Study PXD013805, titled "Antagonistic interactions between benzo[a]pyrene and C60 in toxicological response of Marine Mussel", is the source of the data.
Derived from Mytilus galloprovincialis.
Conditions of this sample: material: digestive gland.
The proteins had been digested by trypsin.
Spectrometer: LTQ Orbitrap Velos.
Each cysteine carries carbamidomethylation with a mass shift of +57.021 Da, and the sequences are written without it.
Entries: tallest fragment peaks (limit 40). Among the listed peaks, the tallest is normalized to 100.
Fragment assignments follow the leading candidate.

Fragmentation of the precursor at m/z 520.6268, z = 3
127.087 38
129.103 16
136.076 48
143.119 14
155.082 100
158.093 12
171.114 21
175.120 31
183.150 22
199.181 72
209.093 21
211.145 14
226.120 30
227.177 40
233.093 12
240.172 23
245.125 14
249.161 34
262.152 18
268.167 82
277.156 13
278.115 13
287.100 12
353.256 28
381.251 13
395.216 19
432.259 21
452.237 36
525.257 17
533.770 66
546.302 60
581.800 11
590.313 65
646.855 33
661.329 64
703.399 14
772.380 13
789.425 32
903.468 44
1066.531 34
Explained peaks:
| m/z | ion |
|---|---|
| 155.082 | b(2) |
| 268.167 | b(3) |
| 199.181 | int(LI-CO) |
| 533.770 | y(9)²⁺ |
| 590.313 | y(10)²⁺ |
| 661.329 | y(6) |
| 546.302 | y(5) |
| 136.076 | imm Y |
| 903.468 | y(8) |
| 227.177 | int(LI) |
| 127.087 | a(2) |
| 452.237 | y(8)²⁺ |
| 249.161 | int(IY-CO) |
| 1066.531 | y(9) |
| 646.855 | y(11)²⁺ |
| 789.425 | y(7) |
| 175.120 | y(1) |
| 353.256 | a(4) |
| 240.172 | a(3) |
| 183.150 | int(PL-CO) |
| 171.114 | int(GI) |
| 432.259 | y(4) |
| 395.216 | y(7)²⁺ |
| 262.152 | y(2) |
| 525.257 | y(9)-NH3²⁺ |
| 211.145 | int(PL) |
| 703.399 | y(12)²⁺ |
| 245.125 | y(2)-NH3 |
| 143.119 | int(GI-CO) |
| 277.156 | int(IY) |
| 278.115 | int(YN) |
| 381.251 | b(4) |
| 287.100 | int(DNG) |
| 158.093 | y(1)-NH3 |
| 581.800 | y(10)-NH3²⁺ |
ID: GPLIIYNKDNGISR, 99%
Mods: none
Chemical formula: C69H114N20O21
Error: +7.6 ppm
Backbone bonds with an ion: 11 of 13
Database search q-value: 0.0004
Measured neutral mass: 1558.859 Da
Order not fixed by the main ion series: G1-P2, G11-I12